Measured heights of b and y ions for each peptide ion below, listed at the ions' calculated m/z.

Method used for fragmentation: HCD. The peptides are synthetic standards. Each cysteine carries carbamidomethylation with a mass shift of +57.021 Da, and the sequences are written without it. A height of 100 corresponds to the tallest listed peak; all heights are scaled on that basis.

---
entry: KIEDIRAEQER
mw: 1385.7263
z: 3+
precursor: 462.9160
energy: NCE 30
mz: [175.119,242.186,394.704,432.220,451.246,486.256,508.760,573.281,629.823,632.300]
intensity: [6,1,1,2,100,10,6,40,62,3]
assignment: ["y1","b2","y6++","y3","y7++","b4","y8++","y9++","y10++","y5"]

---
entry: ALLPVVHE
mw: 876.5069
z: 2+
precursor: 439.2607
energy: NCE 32
mz: [148.060,185.128,285.119,290.658,298.213,347.200,384.188,483.256,580.309,693.393]
intensity: [3,83,100,44,5,2,41,12,96,26]
assignment: ["y1","b2","y2","y5++","b3","y6++","y3","y4","y5","y6"]

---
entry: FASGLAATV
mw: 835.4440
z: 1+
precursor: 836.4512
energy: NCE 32
mz: [219.113,219.134,306.145,363.166,476.250,547.287,618.325,719.372]
intensity: [54,33,21,60,100,89,45,13]
assignment: ["b2","y2","b3","b4","b5","b6","b7","b8"]

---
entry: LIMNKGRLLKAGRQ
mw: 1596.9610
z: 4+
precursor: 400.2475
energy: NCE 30
mz: [147.076,216.122,227.175,280.169,303.178,336.711,360.199,376.244,407.242,414.258,431.236,457.938,463.784,495.633,499.815,559.331,563.862,620.883,672.415,686.404,785.499,813.476]
intensity: [9,2,9,4,2,2,12,4,4,30,28,97,2,47,45,12,57,100,2,32,3,3]
assignment: ["y1","y4++","b2","y5++","y2","y6++","y3","y10+++","b7++","y11+++","y4","y12+++","b8++","y13+++","y9++","y5","y10++","y11++","y6","y12++","y7","b7"]

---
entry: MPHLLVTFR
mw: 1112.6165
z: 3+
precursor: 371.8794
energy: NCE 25
mz: [175.119,212.121,240.125,296.667,322.187,366.159,423.235,443.269,479.243,491.795,522.303,592.328,635.388,691.396,748.472,885.531]
intensity: [20,7,2,4,31,16,100,51,29,71,55,27,34,3,60,4]
assignment: ["y1","y3++","b4++","b5++","y2","b3","y3","y7++","b4","y8++","y4","b5","y5","b6","y6","y7"]

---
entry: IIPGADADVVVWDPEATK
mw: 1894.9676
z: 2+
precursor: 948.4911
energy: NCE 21
mz: [227.175,545.293,660.320,835.407,846.399,852.446,891.949,945.468,951.515,1044.536,1050.583,1669.807]
intensity: [2,3,2,100,3,1,1,3,1,2,1,2]
assignment: ["b2","y5","y6","y16++","y7","b9","y17++","y8","b10","y9","b11","y16"]

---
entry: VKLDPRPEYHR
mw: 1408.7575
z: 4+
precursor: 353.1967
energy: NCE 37
mz: [156.593,175.119,228.171,238.124,312.178,318.835,341.255,351.172,429.222,456.282,475.241,477.749,604.284,701.337]
intensity: [13,100,10,6,55,3,5,7,15,7,38,31,23,37]
assignment: ["y2++","y1","b2","y3++","y2","y7+++","b3","y5++","y6++","b4","y3","y7++","y4","y5"]

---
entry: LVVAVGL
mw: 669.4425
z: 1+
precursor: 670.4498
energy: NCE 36
mz: [132.102,189.123,213.160,288.192,312.228,359.229,383.265,458.297,482.334,539.355]
intensity: [1,14,65,14,77,6,100,4,7,3]
assignment: ["y1","y2","b2","y3","b3","y4","b4","y5","b5","b6"]

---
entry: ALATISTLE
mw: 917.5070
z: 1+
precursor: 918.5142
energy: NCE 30
mz: [185.128,256.166,261.145,357.213,470.297,557.329,658.377]
intensity: [32,28,22,100,22,13,7]
assignment: ["b2","b3","y2","b4","b5","b6","b7"]

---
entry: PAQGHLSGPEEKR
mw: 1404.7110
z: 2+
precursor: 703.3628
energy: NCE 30
mz: [175.119,297.156,303.214,491.236,526.778,604.320,619.318,654.836,691.352,715.373,802.405,915.489,1052.548,1103.512,1109.570]
intensity: [43,29,57,86,29,86,71,71,29,57,100,100,29,29,57]
assignment: ["y1","b3","y2","b5","y9++","b6","y11++","y12++","b7","y6","y7","y8","y9","b11","y10"]

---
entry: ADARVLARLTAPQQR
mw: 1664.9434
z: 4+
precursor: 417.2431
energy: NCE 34
mz: [175.119,187.071,207.608,264.648,285.172,303.178,414.210,427.254,431.236,470.288,483.796,485.283,493.967,513.278,520.802,528.289,532.309,534.320,569.838,577.344,599.326,618.365,626.362,626.878,697.399,700.374,813.458]
intensity: [20,8,1,21,2,25,29,2,25,4,3,4,100,4,19,32,94,31,24,11,5,2,2,14,2,5,4]
assignment: ["y1","b2","b4++","y4++","b8+++","y2","b4","b8++","y3","y12+++","b9++","y8++","y13+++","b5","y9++","y4","y14+++","b10++","b11++","y10++","y5","b12++","b6","y11++","b7","y6","y7"]

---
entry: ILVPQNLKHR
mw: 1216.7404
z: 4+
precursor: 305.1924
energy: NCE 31
mz: [156.593,175.119,220.640,227.175,277.182,298.175,312.178,326.244,334.204,398.233,440.273,446.759,553.357,667.400,795.458]
intensity: [4,99,7,10,8,15,100,11,8,13,67,68,28,62,32]
assignment: ["y2++","y1","y3++","b2","y4++","y7+++","y2","b3","y5++","y6++","y3","y7++","y4","y5","y6"]

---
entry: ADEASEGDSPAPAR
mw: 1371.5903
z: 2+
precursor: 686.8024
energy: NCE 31
mz: [175.119,187.071,316.114,343.209,387.151,414.246,474.183,511.299,598.331,603.226,713.358,770.379,899.422,986.454,1057.491,1186.533]
intensity: [6,52,63,36,16,4,9,45,62,6,20,93,50,100,38,5]
assignment: ["y1","b2","b3","y3","b4","y4","b5","y5","y6","b6","y7","y8","y9","y10","y11","y12"]

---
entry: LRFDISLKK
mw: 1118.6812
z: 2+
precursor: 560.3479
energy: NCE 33
mz: [147.113,270.192,275.208,366.706,388.292,417.261,475.324,487.295,532.288,588.408,645.372,732.404,845.488,850.503,973.583]
intensity: [54,6,34,3,6,2,5,2,56,12,21,72,100,8,84]
assignment: ["y1","b2","y2","b6++","y3","b3","y4","b8++","b4","y5","b5","b6","b7","y7","b8"]